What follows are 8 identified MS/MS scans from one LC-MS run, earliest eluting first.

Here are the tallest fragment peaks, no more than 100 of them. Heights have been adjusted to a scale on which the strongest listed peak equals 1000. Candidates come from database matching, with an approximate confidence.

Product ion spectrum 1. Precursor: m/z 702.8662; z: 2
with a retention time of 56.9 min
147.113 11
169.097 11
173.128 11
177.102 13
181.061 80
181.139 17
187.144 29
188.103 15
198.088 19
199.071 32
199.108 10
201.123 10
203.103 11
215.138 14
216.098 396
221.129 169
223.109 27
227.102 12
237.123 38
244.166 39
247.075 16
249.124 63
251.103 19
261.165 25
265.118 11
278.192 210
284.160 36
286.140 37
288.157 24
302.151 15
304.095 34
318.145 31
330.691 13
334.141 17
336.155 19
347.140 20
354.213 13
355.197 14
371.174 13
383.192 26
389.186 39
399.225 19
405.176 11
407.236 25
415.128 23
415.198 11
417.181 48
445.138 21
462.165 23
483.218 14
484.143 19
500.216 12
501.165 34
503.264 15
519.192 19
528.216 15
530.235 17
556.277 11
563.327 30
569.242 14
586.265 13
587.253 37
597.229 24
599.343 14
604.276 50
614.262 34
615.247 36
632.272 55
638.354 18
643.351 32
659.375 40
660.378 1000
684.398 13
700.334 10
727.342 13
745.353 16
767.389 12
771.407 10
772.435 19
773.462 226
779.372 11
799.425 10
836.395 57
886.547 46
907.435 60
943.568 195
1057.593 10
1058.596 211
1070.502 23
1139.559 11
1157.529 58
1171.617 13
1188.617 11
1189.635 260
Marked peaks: 181.139 [y1+] | 278.192 [y2+] | 407.236 [y3+] | 563.327 [y5+] | 660.378 [y6+] | 330.691 [y6++] | 773.462 [y7+] | 886.547 [y8+] | 943.568 [y9+] | 1058.596 [y10+] | 1189.635 [y11+] | 216.098 [b2+] | 347.140 [b3+] | 462.165 [b4+] | 519.192 [b5+] | 632.272 [b6+] | 745.353 [b7+] | 261.165 [y2-NH3+] | 643.351 [y6-NH3+] | 1171.617 [y11-H2O+] | 198.088 [b2-H2O+] | 199.071 [b2-NH3+] | 445.138 [b4-NH3+] | 614.262 [b6-H2O+] | 615.247 [b6-NH3+] | 727.342 [b7-H2O+] | 188.103 [a2+] | 604.276 [a6+] | 199.108 [internal EP-CO] | 227.102 [internal EP] | 247.075 [internal MD] | 286.140 [internal DGL] | 304.095 [internal MDG] | 383.192 [internal PGVE] | 399.225 [internal DGLI] | 417.181 [internal MDGL]
Suggested sequence: SQMDGLIPGVEPR(+6)
Conf.: almost certain
Modified residues: a heavy SILAC label on R13 | Formula: C53[13C]6H99N17O20S | Error: +0.3 ppm | Backbone bonds with an ion: 10 of 12 | Order not fixed by the main ion series: S1-Q2, G9-V10

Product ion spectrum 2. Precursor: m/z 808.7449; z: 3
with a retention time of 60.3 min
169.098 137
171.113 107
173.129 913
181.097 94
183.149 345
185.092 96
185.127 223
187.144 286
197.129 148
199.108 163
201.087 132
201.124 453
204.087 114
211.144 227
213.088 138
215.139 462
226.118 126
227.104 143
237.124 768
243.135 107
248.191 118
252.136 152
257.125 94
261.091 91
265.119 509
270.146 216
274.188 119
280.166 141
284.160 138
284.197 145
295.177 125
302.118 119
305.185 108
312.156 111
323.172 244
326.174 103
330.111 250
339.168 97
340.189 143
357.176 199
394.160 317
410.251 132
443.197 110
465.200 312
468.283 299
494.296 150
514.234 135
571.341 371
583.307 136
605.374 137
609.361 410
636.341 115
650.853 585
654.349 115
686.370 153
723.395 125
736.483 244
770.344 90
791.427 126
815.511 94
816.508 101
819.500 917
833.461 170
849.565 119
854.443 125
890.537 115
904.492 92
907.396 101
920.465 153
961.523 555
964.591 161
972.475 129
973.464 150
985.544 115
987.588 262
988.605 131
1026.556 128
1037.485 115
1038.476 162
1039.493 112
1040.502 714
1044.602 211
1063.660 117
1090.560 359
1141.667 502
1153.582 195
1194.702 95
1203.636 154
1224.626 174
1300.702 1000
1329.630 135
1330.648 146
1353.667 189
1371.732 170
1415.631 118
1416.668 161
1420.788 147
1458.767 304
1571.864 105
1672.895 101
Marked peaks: 185.127 [y1+] | 284.197 [y2+] | 609.361 [y5+] | 305.185 [y5++] | 819.500 [y7+] | 410.251 [y7++] | 890.537 [y8+] | 987.588 [y9+] | 494.296 [y9++] | 1044.602 [y10+] | 1141.667 [y11+] | 571.341 [y11++] | 330.111 [b2+] | 443.197 [b3+] | 514.234 [b4+] | 770.344 [b6+] | 1153.582 [y22-NH3++] | 302.118 [a2+] | 226.118 [internal GPA] | 252.136 [internal PGP] | 257.125 [internal GGAA] | 323.172 [internal PGPA] | 326.174 [internal PVE]
Suggested sequence: TC[+125.0477]IAQQQGGAAEPGPAPIPVEVR[+10.0083]
Conf.: highly likely

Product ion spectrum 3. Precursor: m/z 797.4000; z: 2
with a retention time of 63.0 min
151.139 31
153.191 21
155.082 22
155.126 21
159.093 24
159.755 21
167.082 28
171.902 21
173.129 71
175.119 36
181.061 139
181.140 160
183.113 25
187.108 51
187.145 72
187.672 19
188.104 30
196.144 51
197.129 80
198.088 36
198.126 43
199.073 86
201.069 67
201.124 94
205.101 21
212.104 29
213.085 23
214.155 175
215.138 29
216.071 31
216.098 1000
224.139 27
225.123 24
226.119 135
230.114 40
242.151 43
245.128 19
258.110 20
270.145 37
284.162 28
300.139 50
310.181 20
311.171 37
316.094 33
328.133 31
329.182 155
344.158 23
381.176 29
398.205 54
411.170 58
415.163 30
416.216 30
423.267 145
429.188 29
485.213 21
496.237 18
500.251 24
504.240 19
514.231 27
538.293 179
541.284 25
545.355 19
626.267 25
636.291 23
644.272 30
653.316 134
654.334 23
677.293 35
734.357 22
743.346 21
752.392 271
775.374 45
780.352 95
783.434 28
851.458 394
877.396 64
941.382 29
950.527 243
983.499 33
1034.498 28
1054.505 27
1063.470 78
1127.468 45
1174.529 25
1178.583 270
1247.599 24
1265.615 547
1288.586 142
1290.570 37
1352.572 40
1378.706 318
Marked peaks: 181.140 [y1+] | 310.181 [y2+] | 423.267 [y3+] | 538.293 [y4+] | 653.316 [y5+] | 752.392 [y6+] | 851.458 [y7+] | 950.527 [y8+] | 1178.583 [y9+] | 1265.615 [y10+] | 1378.706 [y11+] | 216.098 [b2+] | 329.182 [b3+] | 416.216 [b4+] | 644.272 [b5+] | 743.346 [b6+] | 636.291 [y5-NH3+] | 1247.599 [y10-H2O+] | 198.088 [b2-H2O+] | 199.073 [b2-NH3+] | 311.171 [b3-H2O+] | 398.205 [b4-H2O+] | 626.267 [b5-H2O+] | 188.104 [a2+] | 173.129 [internal LS-CO] | 183.113 [internal LS-H2O] | 201.124 [internal LS] | 214.155 [internal QL-CO] | 242.151 [internal QL] | 300.139 [internal C[+125.0477]V-CO] | 328.133 [internal C[+125.0477]V] | 415.163 [internal SC[+125.0477]V] | 514.231 [internal SC[+125.0477]VV]
Suggested sequence: SQLSC[+125.0477]VVVDDIER[+6.0201]
Conf.: highly likely

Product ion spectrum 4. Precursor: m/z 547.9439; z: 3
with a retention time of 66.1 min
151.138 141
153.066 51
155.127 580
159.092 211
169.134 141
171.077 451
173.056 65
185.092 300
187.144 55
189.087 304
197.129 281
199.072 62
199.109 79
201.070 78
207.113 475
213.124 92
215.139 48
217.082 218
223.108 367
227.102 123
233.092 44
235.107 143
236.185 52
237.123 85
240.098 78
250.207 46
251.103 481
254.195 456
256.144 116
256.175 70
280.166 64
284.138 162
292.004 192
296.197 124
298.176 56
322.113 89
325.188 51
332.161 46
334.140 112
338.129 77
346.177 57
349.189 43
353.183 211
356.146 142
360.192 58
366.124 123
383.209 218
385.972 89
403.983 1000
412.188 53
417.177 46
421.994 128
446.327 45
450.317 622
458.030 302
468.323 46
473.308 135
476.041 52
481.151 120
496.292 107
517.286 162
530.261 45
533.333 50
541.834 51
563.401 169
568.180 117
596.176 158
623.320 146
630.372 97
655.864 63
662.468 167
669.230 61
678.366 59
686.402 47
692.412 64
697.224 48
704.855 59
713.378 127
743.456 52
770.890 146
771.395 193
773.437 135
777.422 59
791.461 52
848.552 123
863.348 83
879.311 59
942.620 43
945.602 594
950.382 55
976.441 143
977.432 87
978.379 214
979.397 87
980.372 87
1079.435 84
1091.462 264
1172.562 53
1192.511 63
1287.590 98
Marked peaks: 155.127 [y1+] | 254.195 [y2+] | 450.317 [y4+] | 563.401 [y5+] | 662.468 [y6+] | 848.552 [y7+] | 945.602 [y8+] | 473.308 [y8++] | 541.834 [y9++] | 655.864 [y10++] | 713.378 [y11++] | 770.890 [y12++] | 217.082 [b2+] | 697.224 [b5+] | 1079.435 [b8+] | 1192.511 [b9+] | 236.185 [y2-H2O+] | 199.072 [b2-H2O+] | 189.087 [a2+] | 669.230 [a5+] | 296.197 [internal PVV] | 383.209 [internal PWV] | 481.151 [internal DC[+125.0477]H] | 496.292 [internal PWVL] | 596.176 [internal DDC[+125.0477]H] | 692.412 [internal PWVLPV] | 159.092 [imm. W] | 771.395 [y12++ isotope]
Suggested sequence: TDDC[+125.0477]HPWVLPVVK[+8.0142]
Conf.: highly likely

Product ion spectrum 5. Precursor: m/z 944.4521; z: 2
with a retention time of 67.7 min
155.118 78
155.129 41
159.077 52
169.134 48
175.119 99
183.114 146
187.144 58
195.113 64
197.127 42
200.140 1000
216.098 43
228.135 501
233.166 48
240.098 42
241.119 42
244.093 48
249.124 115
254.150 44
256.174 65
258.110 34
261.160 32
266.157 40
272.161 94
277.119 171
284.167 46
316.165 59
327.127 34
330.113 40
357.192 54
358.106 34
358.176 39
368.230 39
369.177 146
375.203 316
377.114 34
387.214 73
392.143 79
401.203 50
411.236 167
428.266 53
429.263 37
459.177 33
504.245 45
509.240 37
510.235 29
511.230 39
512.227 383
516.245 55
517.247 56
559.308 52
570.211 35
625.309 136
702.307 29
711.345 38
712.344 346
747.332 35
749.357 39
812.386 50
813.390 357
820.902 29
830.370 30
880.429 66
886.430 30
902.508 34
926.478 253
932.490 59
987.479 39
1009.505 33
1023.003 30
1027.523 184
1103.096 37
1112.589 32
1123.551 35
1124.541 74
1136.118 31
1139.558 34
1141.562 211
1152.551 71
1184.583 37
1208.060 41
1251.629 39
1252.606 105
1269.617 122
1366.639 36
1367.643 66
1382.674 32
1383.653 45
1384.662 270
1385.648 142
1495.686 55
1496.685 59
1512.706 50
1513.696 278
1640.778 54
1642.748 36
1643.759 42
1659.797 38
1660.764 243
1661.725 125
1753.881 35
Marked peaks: 155.129 [y1+] | 284.167 [y2+] | 512.227 [y3+] | 625.309 [y4+] | 712.344 [y5+] | 813.390 [y6+] | 926.478 [y7+] | 1027.523 [y8+] | 1141.562 [y9+] | 1269.617 [y10+] | 1384.662 [y11+] | 1513.696 [y12+] | 1660.764 [y13+] | 228.135 [b2+] | 375.203 [b3+] | 504.245 [b4+] | 747.332 [b6+] | 266.157 [y2-H2O+] | 1009.505 [y8-H2O+] | 1123.551 [y9-H2O+] | 1124.541 [y9-NH3+] | 1252.606 [y10-NH3+] | 1366.639 [y11-H2O+] | 1495.686 [y12-H2O+] | 1642.748 [y13-H2O+] | 357.192 [b3-H2O+] | 358.176 [b3-NH3+] | 200.140 [a2+] | 216.098 [internal NT] | 233.166 [internal LF-CO] | 244.093 [internal DQ] | 249.124 [internal FE-CO] | 261.160 [internal LF] | 277.119 [internal FE] | 330.113 [internal C[+125.0477]E-CO] | 358.106 [internal C[+125.0477]E] | 392.143 [internal FED] | 1496.685 [y12-H2O+ isotope] | 1643.759 [y13-H2O+ isotope]
Suggested sequence: NLFEDQNTLTSIC[+125.0477]EK[+8.0142]
Conf.: highly likely

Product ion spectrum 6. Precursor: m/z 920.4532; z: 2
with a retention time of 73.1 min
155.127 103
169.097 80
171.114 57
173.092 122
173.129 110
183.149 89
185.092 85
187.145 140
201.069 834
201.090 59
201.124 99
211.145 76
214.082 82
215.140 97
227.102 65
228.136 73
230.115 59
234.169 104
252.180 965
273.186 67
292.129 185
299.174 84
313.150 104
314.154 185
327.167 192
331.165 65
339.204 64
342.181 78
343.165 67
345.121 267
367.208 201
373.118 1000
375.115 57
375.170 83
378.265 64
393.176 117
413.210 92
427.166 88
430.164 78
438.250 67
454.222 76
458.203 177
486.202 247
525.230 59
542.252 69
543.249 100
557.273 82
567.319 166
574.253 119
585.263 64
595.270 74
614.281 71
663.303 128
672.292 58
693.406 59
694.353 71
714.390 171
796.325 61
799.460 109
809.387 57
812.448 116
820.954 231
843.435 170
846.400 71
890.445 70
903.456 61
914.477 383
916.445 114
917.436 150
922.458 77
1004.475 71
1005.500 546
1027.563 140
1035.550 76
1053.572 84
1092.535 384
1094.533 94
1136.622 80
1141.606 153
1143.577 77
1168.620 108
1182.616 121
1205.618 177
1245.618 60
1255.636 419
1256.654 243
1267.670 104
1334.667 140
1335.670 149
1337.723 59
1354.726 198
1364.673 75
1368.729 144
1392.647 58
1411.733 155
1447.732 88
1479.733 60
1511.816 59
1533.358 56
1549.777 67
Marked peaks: 155.127 [y1+] | 252.180 [y2+] | 367.208 [y3+] | 567.319 [y5+] | 714.390 [y6+] | 843.435 [y7+] | 914.477 [y8+] | 1027.563 [y9+] | 1141.606 [y10+] | 1255.636 [y11+] | 1354.726 [y12+] | 373.118 [b3+] | 486.202 [b4+] | 585.263 [b5+] | 234.169 [y2-H2O+] | 796.325 [b7-NH3+] | 345.121 [a3+] | 557.273 [a5+] | 299.174 [internal NLA]
Suggested sequence: SGC[+125.0477]IVNNLAEFTVDPK[+8.0142]
Conf.: highly likely

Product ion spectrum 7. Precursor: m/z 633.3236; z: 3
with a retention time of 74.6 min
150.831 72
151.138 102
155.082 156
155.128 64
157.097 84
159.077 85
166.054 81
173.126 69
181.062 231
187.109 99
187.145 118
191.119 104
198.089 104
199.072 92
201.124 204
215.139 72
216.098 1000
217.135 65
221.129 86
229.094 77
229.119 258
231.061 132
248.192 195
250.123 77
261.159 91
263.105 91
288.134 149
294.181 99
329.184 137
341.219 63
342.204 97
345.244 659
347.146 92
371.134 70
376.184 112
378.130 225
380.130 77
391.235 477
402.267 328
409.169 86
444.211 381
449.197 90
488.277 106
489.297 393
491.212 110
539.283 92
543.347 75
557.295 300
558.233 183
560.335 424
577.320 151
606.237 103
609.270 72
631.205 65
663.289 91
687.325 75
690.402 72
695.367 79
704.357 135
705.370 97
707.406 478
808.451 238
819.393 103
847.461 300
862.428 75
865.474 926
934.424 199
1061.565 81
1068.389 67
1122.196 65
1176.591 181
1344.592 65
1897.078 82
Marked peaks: 151.138 [y1+] | 248.192 [y2+] | 345.244 [y3+] | 173.126 [y3++] | 402.267 [y4+] | 489.297 [y5+] | 560.335 [y6+] | 707.406 [y7+] | 808.451 [y8+] | 865.474 [y9+] | 216.098 [b2+] | 329.184 [b3+] | 444.211 [b4+] | 557.295 [b5+] | 704.357 [b6+] | 819.393 [b7+] | 934.424 [b8+] | 847.461 [y9-H2O+] | 1061.565 [y11-H2O+] | 1176.591 [y12-H2O+] | 198.089 [b2-H2O+] | 199.072 [b2-NH3+] | 539.283 [b5-H2O+] | 155.082 [internal GP] | 157.097 [internal VG] | 159.077 [internal GT] | 201.124 [internal LD-CO] | 229.119 [internal LD] | 231.061 [internal DD] | 261.159 [internal LF] | 263.105 [internal FD] | 342.204 [internal LDL] | 378.130 [internal FDD] | 491.212 [internal DLFD]
Suggested sequence: SQLDLFDDVGTFASGPPK(+4)
Conf.: almost certain
Modified residues: a SILAC label on K18 | Formula: C85H124[2H]4N20O29 | Error: +4.3 ppm | Backbone bonds with an ion: 16 of 17 | Order not fixed by the main ion series: S1-Q2

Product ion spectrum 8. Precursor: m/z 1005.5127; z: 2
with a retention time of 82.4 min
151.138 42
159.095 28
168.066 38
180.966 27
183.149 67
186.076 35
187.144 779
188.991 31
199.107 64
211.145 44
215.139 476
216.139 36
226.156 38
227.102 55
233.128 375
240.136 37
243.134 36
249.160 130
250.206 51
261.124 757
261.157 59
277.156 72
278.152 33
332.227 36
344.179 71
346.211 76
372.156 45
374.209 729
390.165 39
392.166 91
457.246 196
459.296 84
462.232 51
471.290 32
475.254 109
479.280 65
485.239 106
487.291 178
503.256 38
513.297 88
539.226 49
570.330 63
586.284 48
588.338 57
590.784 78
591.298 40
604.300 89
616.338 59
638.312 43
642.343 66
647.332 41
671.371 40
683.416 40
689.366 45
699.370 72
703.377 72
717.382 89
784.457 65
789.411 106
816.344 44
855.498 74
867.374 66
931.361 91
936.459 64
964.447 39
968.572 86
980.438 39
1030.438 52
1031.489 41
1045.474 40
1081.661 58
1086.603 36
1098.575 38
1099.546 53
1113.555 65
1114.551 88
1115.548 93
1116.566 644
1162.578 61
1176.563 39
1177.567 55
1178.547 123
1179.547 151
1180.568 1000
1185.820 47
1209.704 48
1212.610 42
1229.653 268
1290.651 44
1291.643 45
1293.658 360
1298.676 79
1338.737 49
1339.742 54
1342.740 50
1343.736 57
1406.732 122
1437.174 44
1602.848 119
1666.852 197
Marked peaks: 151.138 [y1+] | 250.206 [y2+] | 479.280 [y4+] | 642.343 [y5+] | 789.411 [y6+] | 936.459 [y7+] | 1180.568 [y9+] | 590.784 [y9++] | 1293.658 [y10+] | 647.332 [y10++] | 1406.732 [y11+] | 1666.852 [y13+] | 215.139 [b2+] | 344.179 [b3+] | 604.300 [b5+] | 717.382 [b6+] | 1116.566 [y9-CH4SO+] | 1229.653 [y10-CH4SO+] | 638.312 [y10-H2O++] | 1342.740 [y11-CH4SO+] | 1602.848 [y13-CH4SO+] | 586.284 [b5-H2O+] | 699.370 [b6-H2O+] | 187.144 [a2+] | 372.156 [internal EPY-H2O] | 374.209 [internal PYI] | 390.165 [internal EPY] | 392.166 [internal PFM(ox)] | 487.291 [internal PYIL] | 816.344 [internal PFM(ox)FYN] | 1343.736 [y11-CH4SO+ isotope]
Suggested sequence: TLEPYILPFM(ox)FYNDVK(+4)
Conf.: almost certain
Modified residues: oxidation on M10 and a SILAC label on K16 | Formula: C97H136[2H]4N18O26S | Error: -2.5 ppm | Backbone bonds with an ion: 11 of 15 | Order not fixed by the main ion series: T1-L2, P4-Y5, P8-F9, N13-D14

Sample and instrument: Taxon: Homo sapiens. The study asks how cells tolerate RNA damage caused by the chemotherapeutic nucleoside analogue azacytidine, and identifies RNF25 as a resistance factor and GCN1/GCN2 as mediators of the integrated stress response. Triple-SILAC-labelled HAP1 cells of different genotypes (control AAVS, RNF25, GCN1 or GCN2 knockout) were treated with cytidine or azacytidine for 4 hours. Labels were pooled, and ubiquitylome (diGly) and phosphoproteome enrichments were analysed. Sample details: strain: HAP1; material: cells; dose: 5 µM; time: 4 hours; extract: diGly (ubiquitin remnant) peptide enrichment. The sample was digested using trypsin. Spectra were acquired by HCD fragmentation; the instrument was Q Exactive Plus.